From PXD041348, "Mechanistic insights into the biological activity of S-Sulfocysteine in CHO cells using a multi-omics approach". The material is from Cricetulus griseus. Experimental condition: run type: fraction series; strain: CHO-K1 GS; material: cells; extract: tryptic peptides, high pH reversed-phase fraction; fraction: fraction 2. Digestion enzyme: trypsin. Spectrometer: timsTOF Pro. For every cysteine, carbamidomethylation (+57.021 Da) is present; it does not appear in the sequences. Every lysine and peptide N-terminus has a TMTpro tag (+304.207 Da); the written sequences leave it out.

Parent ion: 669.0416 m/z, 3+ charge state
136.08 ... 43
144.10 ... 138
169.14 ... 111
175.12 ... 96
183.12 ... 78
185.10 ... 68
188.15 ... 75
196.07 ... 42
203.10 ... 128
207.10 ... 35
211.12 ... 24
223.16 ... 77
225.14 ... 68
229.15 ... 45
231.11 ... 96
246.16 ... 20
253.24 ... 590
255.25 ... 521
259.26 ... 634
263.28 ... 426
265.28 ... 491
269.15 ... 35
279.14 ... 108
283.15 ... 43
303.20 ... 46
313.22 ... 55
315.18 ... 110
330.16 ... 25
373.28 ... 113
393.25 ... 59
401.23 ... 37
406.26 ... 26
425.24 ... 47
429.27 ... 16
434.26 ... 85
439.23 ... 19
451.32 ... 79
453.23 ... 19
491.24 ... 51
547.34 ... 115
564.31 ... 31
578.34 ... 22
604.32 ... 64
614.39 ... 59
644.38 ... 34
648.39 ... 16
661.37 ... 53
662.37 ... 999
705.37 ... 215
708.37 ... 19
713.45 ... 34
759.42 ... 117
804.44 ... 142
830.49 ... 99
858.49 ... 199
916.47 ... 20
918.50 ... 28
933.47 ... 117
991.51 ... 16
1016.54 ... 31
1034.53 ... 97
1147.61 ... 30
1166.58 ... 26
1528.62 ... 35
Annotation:
330.16  TEV internal
406.26  a1
425.24  LDPV internal
434.26  b1
491.24  y4
547.34  b2
604.32  y5
662.37  b3
705.37  y6
759.42  b4
804.44  y7
830.49  a5
858.49  b5
933.47  y8
1016.54  y9-H2O
1034.53  y9
1147.61  y10
Best match: ELDPVLTEVTLMNAR
Certainty: probable
Mods: only the fixed ones | Elemental formula: C81[13C]7H150N20[15N]2O28S | Monoisotopic mass: 2004.0886 Da | Precursor error: +7.2 ppm | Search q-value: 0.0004 | From protein: Conserved oligomeric Golgi complex subunit 4 (Cog4, G3HAF3) | Measured neutral mass: 2004.103 Da | Order taken from the database: M12-R15